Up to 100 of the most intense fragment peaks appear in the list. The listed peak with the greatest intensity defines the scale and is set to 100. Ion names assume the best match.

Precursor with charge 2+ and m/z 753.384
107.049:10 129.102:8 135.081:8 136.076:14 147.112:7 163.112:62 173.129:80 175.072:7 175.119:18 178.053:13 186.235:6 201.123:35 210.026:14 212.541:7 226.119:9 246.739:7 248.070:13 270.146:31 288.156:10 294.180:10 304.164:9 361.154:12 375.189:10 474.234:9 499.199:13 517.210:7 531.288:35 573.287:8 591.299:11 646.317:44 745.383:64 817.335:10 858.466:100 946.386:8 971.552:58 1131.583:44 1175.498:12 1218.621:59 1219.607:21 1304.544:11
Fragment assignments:
| m/z | ion |
|---|---|
| 175.12 | y1 |
| 304.16 | y2 |
| 531.29 | y4 |
| 646.32 | y5 |
| 745.38 | y6 |
| 858.47 | y7 |
| 971.55 | y8 |
| 1131.58 | y9 |
| 1218.62 | y10 |
| 175.07 | b2 |
| 288.16 | b3 |
| 375.19 | b4 |
| 270.15 | b3-18 |
| 517.21 | b5-18 |
| 173.13 | int(SL-28) |
| 201.12 | int(SL) |
| 248.07 | int(SC[+57.0215]) |
| 361.15 | int(LSC[+57.0215]) |
Peptide: SSLSC[+57.0215]ILVDNIER
Posterior probability: 99%
Mods: carbamidomethylation on C5; Formula: C62H108N18O23S; Share of listed intensity explained: 70%; Backbone bonds with an ion: 10 of 12; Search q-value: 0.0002; Measured neutral mass: 1504.753 Da; Residues whose order the peaks leave open: N10-I11

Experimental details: Digested with trypsin. Instrument used: Q Exactive. Fragmentation used: HCD.